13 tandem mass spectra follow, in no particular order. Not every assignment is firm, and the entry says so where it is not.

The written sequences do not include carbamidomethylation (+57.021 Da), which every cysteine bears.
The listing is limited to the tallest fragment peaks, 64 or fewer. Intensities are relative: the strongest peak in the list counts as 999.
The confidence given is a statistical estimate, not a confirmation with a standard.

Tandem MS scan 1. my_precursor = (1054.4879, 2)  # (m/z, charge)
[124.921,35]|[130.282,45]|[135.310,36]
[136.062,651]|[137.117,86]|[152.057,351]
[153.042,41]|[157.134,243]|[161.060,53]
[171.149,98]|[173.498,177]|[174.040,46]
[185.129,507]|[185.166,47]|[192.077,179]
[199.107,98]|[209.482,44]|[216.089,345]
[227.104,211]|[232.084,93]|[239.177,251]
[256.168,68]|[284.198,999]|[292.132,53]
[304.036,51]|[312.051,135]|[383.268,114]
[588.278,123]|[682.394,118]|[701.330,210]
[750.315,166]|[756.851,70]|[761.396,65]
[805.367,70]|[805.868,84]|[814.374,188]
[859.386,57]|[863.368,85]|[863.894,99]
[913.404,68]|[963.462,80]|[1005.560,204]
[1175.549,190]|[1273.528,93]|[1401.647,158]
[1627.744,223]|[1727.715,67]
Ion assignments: -
Candidate sequences: no peptide assigned
Observed mass: 2106.961 Da

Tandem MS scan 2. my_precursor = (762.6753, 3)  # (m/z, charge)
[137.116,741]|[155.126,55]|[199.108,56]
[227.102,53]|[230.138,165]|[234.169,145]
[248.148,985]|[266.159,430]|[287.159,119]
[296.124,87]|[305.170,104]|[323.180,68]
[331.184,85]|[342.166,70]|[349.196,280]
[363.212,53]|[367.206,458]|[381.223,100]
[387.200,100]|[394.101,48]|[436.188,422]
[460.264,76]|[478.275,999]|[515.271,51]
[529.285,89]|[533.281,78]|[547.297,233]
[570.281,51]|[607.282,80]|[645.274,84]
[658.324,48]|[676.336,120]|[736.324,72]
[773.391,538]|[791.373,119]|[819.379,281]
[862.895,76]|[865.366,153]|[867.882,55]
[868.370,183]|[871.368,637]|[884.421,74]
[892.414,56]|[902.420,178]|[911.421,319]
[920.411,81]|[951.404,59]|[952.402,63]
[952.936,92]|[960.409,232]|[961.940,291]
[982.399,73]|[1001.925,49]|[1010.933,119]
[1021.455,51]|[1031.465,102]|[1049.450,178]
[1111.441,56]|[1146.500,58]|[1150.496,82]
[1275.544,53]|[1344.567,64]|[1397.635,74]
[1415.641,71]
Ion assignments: [(155.126, "y1+"), (381.223, "y3+"), (478.275, "y4+"), (645.274, "y5+"), (871.368, "y7+"), (436.188, "y7++"), (868.370, "y14++"), (960.409, "y16++"), (1010.933, "y17++"), (266.159, "b2+"), (367.206, "b3+"), (1415.641, "b12+"), (1001.925, "b17++"), (137.116, "y1-H2O+"), (363.212, "y3-H2O+"), (460.264, "y4-H2O+"), (547.297, "y5-H3PO4+"), (676.336, "y6-H3PO4+"), (773.391, "y7-H3PO4+"), (387.200, "y7-H3PO4++"), (982.399, "y8-H2O+"), (1031.465, "y9-H3PO4+"), (1111.441, "y9-H2O+"), (1146.500, "y10-H3PO4+"), (1275.544, "y11-H3PO4+"), (819.379, "y14-H3PO4++"), (862.895, "y15-H3PO4++"), (911.421, "y16-H3PO4++"), (951.404, "y16-H2O++"), (961.940, "y17-H3PO4++"), (248.148, "b2-H2O+"), (349.196, "b3-H2O+"), (533.281, "b5-H2O+"), (570.281, "b10-H2O++"), (1397.635, "b12-H2O+"), (952.936, "b17-H3PO4++"), (199.108, "internal-TP"), (227.102, "internal-EP"), (234.169, "internal-PK(+8.01)"), (394.101, "internal-PES(+79.97)"), (607.282, "internal-PK(+8.01)EED"), (736.324, "internal-PK(+8.01)EEDE")]
Candidate sequences:
- EK(+8.01)TPSPK(+8.01)EEDEEPES(+79.97)PPEK(+8.01) - very high
Error: -0.4 ppm; Share of listed intensity explained: 82%; Protein match: Nuclear ubiquitous casein and cyclin-dependent kinase substrate 1 (NUCKS1, Q9H1E3); Location: 200-218; Observed mass: 2285.004 Da

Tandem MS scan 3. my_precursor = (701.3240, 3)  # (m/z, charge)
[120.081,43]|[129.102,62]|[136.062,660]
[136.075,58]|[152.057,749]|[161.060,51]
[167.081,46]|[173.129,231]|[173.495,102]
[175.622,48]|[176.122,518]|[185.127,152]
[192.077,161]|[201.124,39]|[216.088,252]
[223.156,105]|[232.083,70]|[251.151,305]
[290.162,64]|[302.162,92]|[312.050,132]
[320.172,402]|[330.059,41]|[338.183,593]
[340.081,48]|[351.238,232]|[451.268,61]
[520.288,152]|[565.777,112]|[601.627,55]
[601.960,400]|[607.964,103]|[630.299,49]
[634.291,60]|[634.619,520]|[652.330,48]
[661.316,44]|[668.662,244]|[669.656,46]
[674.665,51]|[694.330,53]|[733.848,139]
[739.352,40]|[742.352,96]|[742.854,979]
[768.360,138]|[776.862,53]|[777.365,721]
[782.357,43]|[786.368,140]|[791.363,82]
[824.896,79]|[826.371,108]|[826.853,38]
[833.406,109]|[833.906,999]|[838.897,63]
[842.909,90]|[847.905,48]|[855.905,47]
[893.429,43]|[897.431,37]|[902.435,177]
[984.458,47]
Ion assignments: [(185.127, "y1+"), (351.238, "y2+"), (176.122, "y2++"), (565.777, "y9++"), (630.299, "y10++"), (694.330, "y11++"), (742.854, "y12++"), (634.619, "y15+++"), (201.124, "b2+"), (338.183, "b3+"), (451.268, "b4+"), (733.848, "y12-H2O++"), (777.365, "y13-H3PO4++"), (833.906, "y14-H3PO4++"), (902.435, "y15-H3PO4++"), (320.172, "b3-H2O+"), (520.288, "b5-H3PO4+"), (173.129, "a2+"), (668.662, "precursor-H3PO4+++"), (223.156, "internal-LH-CO"), (251.151, "internal-LH"), (136.075, "immonium Y")]
Candidate sequences:
- SLHLS(+79.97)PQEQSASYQDR(+10.01)R(+10.01) - very high
Error: +0.4 ppm; Share of listed intensity explained: 59%; Protein match: Kinetochore-associated protein DSN1 homolog (DSN1, Q9H410); Location: 77-93; Observed mass: 2100.950 Da

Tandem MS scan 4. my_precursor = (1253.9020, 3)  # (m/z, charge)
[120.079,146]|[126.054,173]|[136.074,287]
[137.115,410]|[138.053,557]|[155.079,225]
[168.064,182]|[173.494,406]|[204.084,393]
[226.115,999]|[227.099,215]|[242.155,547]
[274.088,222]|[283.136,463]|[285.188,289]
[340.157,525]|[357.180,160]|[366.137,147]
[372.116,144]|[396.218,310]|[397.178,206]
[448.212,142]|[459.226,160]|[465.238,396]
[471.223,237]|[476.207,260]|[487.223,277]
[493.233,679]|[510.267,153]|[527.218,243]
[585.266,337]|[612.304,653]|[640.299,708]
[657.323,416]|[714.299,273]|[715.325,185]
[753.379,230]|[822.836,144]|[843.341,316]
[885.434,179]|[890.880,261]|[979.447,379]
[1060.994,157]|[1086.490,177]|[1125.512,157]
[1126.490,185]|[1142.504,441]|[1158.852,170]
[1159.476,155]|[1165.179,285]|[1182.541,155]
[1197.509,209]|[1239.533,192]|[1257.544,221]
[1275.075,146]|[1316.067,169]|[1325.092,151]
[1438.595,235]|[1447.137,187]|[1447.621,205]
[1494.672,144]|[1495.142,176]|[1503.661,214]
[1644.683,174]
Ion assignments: [(242.155, "y2+"), (357.180, "y3+"), (471.223, "y4+"), (585.266, "y5+"), (714.299, "y6+"), (843.341, "y7+"), (979.447, "y8+"), (1142.504, "y9+"), (1257.544, "y10+"), (1644.683, "y13+"), (822.836, "y13++"), (890.880, "y14++"), (1060.994, "y17++"), (1125.512, "y18++"), (396.218, "b4+"), (510.267, "b5+"), (657.323, "b6+"), (885.434, "b8+"), (137.115, "y1-H2O+"), (340.157, "y3-NH3+"), (1239.533, "y10-H2O+"), (493.233, "b5-NH3+"), (640.299, "b6-NH3+"), (753.379, "b7-NH3+"), (155.079, "internal-GP"), (226.115, "internal-PQ"), (283.136, "internal-GPQ"), (397.178, "internal-GPQN"), (487.223, "internal-PQNF"), (715.325, "internal-PQNFID"), (120.079, "immonium F"), (136.074, "immonium Y")]
Candidate sequences:
- LGPQNFIDETS(+79.97)DIENLLK(+8.01)EEEDYK(+8.01)EENNDSK(+8.01) - moderate
- LGPQNFIDET(+79.97)SDIENLLK(+8.01)EEEDYK(+8.01)EENNDSK(+8.01) - very low
Protein match: Ribosome biogenesis protein BMS1 homolog (BMS1, Q14692); Location: 629-659; Observed mass: 3758.684 Da

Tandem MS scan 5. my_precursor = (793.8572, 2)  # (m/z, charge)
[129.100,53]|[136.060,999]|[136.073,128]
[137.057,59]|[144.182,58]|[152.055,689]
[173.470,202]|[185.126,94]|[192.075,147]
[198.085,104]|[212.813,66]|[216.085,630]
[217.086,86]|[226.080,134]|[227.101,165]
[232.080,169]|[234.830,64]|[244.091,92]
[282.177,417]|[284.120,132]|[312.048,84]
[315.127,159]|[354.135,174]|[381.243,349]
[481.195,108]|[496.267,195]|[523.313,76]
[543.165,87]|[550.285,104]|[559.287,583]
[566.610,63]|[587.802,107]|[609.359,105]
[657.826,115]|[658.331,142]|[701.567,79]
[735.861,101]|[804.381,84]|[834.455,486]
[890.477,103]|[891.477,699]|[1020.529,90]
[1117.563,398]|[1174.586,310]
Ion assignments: [(185.126, "y1+"), (282.177, "y2+"), (381.243, "y3+"), (496.267, "y4+"), (609.359, "y5+"), (834.455, "y7+"), (891.477, "y8+"), (1020.529, "y9+"), (1117.563, "y10+"), (559.287, "y10++"), (1174.586, "y11+"), (587.802, "y11++"), (550.285, "y10-H2O++"), (657.826, "y13-H3PO4++"), (244.091, "b3-H3PO4+"), (315.127, "b4-H3PO4+"), (227.101, "internal-PE"), (284.120, "internal-GPE"), (658.331, "y13-H3PO4++ iso1")]
Candidate sequences:
- SSS(+79.97)AGPEGPQLDVPR(+10.01) - moderate
- SS(+79.97)SAGPEGPQLDVPR(+10.01) - very low
- S(+79.97)SSAGPEGPQLDVPR(+10.01) - very low
Protein match: Protein CBFA2T3 (CBFA2T3, O75081); Location: 457-471; Observed mass: 1585.700 Da

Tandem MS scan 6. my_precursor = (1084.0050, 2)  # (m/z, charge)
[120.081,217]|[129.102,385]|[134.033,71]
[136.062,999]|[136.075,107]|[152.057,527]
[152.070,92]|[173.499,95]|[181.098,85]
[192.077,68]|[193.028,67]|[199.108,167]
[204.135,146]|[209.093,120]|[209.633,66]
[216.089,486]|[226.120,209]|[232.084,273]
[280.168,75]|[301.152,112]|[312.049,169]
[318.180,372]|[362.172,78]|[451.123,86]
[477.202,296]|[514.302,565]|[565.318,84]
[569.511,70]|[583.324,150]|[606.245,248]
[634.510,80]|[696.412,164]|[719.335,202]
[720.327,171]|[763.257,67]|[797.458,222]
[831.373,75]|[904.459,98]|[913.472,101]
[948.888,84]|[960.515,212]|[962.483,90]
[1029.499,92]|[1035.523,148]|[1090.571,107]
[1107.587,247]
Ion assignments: [(204.135, "y2+"), (318.180, "y3+"), (514.302, "y5+"), (720.327, "b6+"), (129.102, "y1-H2O+"), (301.152, "y3-NH3+"), (583.324, "y6-H3PO4+"), (696.412, "y7-H3PO4+"), (797.458, "y8-H3PO4+"), (960.515, "y9-H3PO4+"), (1107.587, "y10-H3PO4+"), (226.120, "b2-H2O+"), (362.172, "internal-PTY"), (477.202, "internal-PTYD"), (606.245, "internal-PTYDE"), (719.335, "internal-PTYDEI"), (120.081, "immonium F"), (136.075, "immonium Y")]
Candidate sequences:
- DKPTYDEIFYTLS(+79.97)PVNGK - very high
Error: +1.5 ppm; Share of listed intensity explained: 47%; Protein match: EH domain-containing protein 1 (EHD1, Q9H4M9); Location: 444-461; Observed mass: 2165.995 Da

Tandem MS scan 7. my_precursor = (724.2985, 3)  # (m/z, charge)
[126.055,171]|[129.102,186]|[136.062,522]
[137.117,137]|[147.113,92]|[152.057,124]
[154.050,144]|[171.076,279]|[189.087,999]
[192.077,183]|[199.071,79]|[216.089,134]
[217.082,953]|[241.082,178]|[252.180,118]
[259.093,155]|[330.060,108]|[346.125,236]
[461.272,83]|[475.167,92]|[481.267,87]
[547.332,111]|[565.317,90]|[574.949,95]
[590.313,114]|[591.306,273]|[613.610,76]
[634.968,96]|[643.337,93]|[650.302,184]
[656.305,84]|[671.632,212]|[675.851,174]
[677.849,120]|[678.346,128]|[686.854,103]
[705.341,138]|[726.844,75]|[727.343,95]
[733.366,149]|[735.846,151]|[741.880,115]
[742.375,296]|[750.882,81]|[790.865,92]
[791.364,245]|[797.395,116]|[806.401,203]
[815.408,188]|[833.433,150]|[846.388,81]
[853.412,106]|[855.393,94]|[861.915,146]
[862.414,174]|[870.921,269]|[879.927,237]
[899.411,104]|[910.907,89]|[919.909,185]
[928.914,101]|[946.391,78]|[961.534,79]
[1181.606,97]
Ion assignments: [(147.113, "y1+"), (461.272, "y4+"), (590.313, "y5+"), (705.341, "y6+"), (833.433, "y7+"), (961.534, "y8+"), (481.267, "y8++"), (217.082, "b2+"), (346.125, "b3+"), (475.167, "b4+"), (129.102, "y1-H2O+"), (565.317, "y10-H3PO4++"), (735.846, "y13-H3PO4++"), (928.914, "y16-H3PO4++"), (199.071, "b2-H2O+"), (189.087, "a2+")]
Candidate sequences:
- SEEEQS(+79.97)SSS(+79.97)VKKDETNVK - very low
- SEEEQSS(+79.97)SS(+79.97)VKKDETNVK - very low
- SEEEQSSS(+79.97)S(+79.97)VKKDETNVK - very low
- SEEEQS(+79.97)S(+79.97)SSVKKDETNVK - very low
Protein match: Heterogeneous nuclear ribonucleoproteins C1/C2 (HNRNPC, P07910); Location: 233-250; Observed mass: 2169.874 Da

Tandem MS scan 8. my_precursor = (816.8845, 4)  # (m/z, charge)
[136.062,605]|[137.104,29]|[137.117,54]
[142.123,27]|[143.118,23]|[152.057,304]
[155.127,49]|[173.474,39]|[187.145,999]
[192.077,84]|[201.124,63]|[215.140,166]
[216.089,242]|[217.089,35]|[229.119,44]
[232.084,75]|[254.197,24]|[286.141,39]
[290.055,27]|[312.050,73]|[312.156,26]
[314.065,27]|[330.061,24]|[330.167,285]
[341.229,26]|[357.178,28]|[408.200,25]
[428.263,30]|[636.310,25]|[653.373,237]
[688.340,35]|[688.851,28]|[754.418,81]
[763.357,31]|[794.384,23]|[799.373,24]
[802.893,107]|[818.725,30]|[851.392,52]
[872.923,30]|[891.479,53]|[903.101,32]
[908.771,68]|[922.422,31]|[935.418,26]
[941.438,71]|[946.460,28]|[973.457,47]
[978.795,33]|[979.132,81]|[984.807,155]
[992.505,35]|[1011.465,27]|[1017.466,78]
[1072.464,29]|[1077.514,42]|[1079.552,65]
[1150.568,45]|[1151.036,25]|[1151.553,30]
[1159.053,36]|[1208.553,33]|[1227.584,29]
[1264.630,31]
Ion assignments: [(155.127, "y1+"), (254.197, "y2+"), (341.229, "y3+"), (428.263, "y4+"), (653.373, "y6+"), (754.418, "y7+"), (891.479, "y8+"), (1079.552, "y10+"), (1264.630, "y12+"), (802.893, "y15++"), (851.392, "y23+++"), (922.422, "y26+++"), (941.438, "y27+++"), (979.132, "y28+++"), (1017.466, "y29+++"), (763.357, "y29++++"), (215.140, "b2+"), (330.167, "b3+"), (137.117, "y1-H2O+"), (688.340, "y13-NH3++"), (794.384, "y15-NH3++"), (872.923, "y17-H3PO4++"), (1077.514, "y21-H3PO4++"), (1159.053, "y22-H3PO4++"), (1227.584, "y23-H3PO4++"), (312.156, "b3-H2O+"), (187.145, "a2+"), (201.124, "internal-ID-CO"), (229.119, "internal-ID"), (286.141, "internal-DLG"), (357.178, "internal-DLGA"), (688.851, "y13-NH3++ iso1")]
Candidate sequences:
- TIDLGAAAHYTGDK(+8.01)AS(+79.97)PDQNASTHTPQSSVK(+8.01) - very high
Error: +0.7 ppm; Share of listed intensity explained: 56%; Protein match: Clathrin interactor 1 (CLINT1, Q14677); Location: 284-314; Observed mass: 3263.509 Da

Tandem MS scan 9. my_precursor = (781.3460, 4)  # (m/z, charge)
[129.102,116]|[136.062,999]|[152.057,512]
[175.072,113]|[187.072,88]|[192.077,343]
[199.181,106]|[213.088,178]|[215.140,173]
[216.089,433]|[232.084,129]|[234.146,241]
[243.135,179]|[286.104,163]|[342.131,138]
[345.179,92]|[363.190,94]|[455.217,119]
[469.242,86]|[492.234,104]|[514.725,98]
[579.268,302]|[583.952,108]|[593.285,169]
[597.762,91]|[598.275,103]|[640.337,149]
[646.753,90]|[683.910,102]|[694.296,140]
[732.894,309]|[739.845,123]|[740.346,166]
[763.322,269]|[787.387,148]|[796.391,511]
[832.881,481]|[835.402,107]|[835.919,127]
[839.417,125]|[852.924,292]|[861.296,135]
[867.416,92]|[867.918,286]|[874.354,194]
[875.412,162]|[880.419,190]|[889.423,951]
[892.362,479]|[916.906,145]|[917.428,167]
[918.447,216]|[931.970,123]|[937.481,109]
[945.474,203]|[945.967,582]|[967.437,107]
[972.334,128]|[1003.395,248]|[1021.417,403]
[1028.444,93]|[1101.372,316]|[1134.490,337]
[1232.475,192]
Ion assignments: -
Candidate sequences: no reliable match
Observed mass: 3121.355 Da

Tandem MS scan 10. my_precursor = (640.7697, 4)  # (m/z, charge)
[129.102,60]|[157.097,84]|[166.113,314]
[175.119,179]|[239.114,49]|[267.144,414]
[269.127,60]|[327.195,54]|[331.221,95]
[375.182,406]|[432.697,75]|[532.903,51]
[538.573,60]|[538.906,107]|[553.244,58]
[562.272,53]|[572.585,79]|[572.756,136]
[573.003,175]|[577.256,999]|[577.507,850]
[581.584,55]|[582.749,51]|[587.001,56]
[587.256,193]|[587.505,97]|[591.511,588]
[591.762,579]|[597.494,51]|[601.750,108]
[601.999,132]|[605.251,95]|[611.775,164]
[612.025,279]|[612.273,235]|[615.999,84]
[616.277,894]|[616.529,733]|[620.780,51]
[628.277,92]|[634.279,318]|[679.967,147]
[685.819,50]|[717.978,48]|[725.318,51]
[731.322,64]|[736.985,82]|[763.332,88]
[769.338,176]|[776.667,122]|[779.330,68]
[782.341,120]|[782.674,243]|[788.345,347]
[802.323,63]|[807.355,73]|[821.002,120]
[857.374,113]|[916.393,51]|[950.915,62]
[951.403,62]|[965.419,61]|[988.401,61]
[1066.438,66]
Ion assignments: -
Candidate sequences: no peptide assigned
Observed mass: 2559.050 Da

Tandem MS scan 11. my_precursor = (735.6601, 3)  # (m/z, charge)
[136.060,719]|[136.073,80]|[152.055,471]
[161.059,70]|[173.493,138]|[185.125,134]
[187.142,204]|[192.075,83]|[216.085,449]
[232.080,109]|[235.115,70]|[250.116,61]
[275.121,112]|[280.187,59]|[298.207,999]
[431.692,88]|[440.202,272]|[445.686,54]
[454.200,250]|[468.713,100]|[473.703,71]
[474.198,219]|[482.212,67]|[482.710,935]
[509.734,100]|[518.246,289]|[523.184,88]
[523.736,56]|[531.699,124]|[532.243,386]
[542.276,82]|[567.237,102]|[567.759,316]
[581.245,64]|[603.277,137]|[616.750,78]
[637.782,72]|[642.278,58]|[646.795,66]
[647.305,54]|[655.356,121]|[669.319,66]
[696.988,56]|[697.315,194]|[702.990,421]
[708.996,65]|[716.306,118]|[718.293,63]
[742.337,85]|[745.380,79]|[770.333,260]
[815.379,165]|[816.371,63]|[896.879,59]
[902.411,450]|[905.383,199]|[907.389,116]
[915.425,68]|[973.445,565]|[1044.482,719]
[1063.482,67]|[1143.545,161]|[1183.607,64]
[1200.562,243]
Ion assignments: [(185.125, "y1+"), (298.207, "y2+"), (542.276, "y4+"), (655.356, "y5+"), (815.379, "y6+"), (902.411, "y7+"), (973.445, "y8+"), (1044.482, "y9+"), (1143.545, "y10+"), (1200.562, "y11+"), (669.319, "y12++"), (531.699, "b8++"), (581.245, "b9++"), (616.750, "b10++"), (896.879, "b15++"), (915.425, "y16-H3PO4++"), (642.278, "b5-H3PO4+"), (770.333, "b6-H3PO4+"), (907.389, "b7-H3PO4+"), (454.200, "b7-H3PO4++"), (482.710, "b8-H3PO4++"), (523.184, "b8-NH3++"), (1063.482, "b9-H3PO4+"), (532.243, "b9-H3PO4++"), (567.759, "b10-H3PO4++"), (603.277, "b11-H3PO4++"), (646.795, "b12-H3PO4++"), (905.383, "b16-H3PO4++"), (250.116, "a2+"), (702.990, "precursor-H3PO4+++"), (136.073, "immonium Y"), (647.305, "b12-H3PO4++ iso1"), (816.371, "y6+ iso1")]
Candidate sequences:
- NYS(+79.97)R(+10.01)EQHGVAASCLEDLR(+10.01) - very high
Error: +0.0 ppm; Share of listed intensity explained: 62%; Protein match: DNA fragmentation factor subunit alpha (DFFA, O00273); Location: 26-43; Observed mass: 2203.958 Da

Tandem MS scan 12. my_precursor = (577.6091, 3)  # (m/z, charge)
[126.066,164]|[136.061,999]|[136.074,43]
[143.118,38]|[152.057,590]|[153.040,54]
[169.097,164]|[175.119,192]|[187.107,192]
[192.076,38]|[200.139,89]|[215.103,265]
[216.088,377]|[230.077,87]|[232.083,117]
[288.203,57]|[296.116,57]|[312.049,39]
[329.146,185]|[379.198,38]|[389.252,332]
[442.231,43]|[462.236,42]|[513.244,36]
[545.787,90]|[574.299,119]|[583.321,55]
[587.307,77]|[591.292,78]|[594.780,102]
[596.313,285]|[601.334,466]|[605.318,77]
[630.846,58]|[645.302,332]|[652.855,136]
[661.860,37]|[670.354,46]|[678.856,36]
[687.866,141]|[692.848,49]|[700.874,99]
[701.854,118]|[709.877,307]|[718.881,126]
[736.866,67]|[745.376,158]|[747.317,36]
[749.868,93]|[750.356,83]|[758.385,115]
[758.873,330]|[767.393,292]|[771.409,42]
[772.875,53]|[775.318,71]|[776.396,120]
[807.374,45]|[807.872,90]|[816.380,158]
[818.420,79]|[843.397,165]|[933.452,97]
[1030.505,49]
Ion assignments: [(175.119, "y1+"), (288.203, "y2+"), (389.252, "y3+"), (601.334, "y5+"), (513.244, "y8++"), (594.780, "y9++"), (645.302, "y10++"), (701.854, "y11++"), (758.873, "y12++"), (816.380, "y13++"), (215.103, "b2+"), (329.146, "b3+"), (442.231, "b4+"), (583.321, "y5-H2O+"), (670.354, "y6-H3PO4+"), (771.409, "y7-H3PO4+"), (545.787, "y9-H3PO4++"), (596.313, "y10-H3PO4++"), (652.855, "y11-H3PO4++"), (692.848, "y11-H2O++"), (709.877, "y12-H3PO4++"), (749.868, "y12-H2O++"), (750.356, "y12-NH3++"), (767.393, "y13-H3PO4++"), (807.374, "y13-H2O++"), (807.872, "y13-NH3++"), (187.107, "a2+"), (230.077, "internal-DN"), (136.074, "immonium Y")]
Candidate sequences:
- VDNLTYRTS(+79.97)PDTLR - high
Error: +1.1 ppm; Share of listed intensity explained: 49%; Protein match: Serine/arginine-rich splicing factor 2 (SRSF2, Q01130); Location: 18-31; Observed mass: 1729.805 Da

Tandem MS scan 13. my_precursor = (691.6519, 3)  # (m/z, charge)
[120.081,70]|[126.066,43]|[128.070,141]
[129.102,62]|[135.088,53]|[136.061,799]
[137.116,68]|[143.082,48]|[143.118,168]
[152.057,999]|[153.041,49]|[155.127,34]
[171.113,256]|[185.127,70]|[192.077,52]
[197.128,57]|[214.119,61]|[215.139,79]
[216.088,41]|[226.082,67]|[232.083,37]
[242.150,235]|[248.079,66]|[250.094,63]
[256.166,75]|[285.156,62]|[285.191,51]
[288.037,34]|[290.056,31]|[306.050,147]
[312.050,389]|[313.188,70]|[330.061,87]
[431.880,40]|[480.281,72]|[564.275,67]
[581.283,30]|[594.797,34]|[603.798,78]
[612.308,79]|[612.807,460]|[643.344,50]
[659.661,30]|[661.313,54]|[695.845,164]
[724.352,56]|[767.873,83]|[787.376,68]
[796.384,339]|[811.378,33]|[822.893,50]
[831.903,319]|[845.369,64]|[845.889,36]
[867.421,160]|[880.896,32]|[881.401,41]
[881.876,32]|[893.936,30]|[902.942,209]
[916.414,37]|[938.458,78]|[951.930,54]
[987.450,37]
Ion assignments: [(185.127, "y1+"), (480.281, "y3+"), (564.275, "y10++"), (612.807, "y11++"), (845.369, "y16++"), (880.896, "y17++"), (916.414, "y18++"), (951.930, "y19++"), (987.450, "y20++"), (171.113, "b2+"), (242.150, "b3+"), (313.188, "b4+"), (603.798, "y11-H2O++"), (695.845, "y13-H3PO4++"), (724.352, "y14-H3PO4++"), (767.873, "y15-H3PO4++"), (796.384, "y16-H3PO4++"), (831.903, "y17-H3PO4++"), (867.421, "y18-H3PO4++"), (902.942, "y19-H3PO4++"), (938.458, "y20-H3PO4++"), (143.118, "a2+"), (285.191, "a4+"), (143.082, "internal-AA"), (214.119, "internal-AAA"), (285.156, "internal-AAAA"), (881.401, "y17++ iso1")]
Candidate sequences:
- VAAAAGSGPS(+79.97)PPGSPGHDR(+10.01)ER(+10.01) - very high
Error: -0.0 ppm; Share of listed intensity explained: 45%; Protein match: Phosphatidylinositol 4-kinase type 2-alpha (PI4K2A, Q9BTU6); Location: 38-58; Observed mass: 2071.934 Da

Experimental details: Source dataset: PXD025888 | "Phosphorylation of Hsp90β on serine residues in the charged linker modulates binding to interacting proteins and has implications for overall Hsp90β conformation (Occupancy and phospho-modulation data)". Sampled organism(s): Homo sapiens. The instrument in this experiment was Orbitrap Fusion.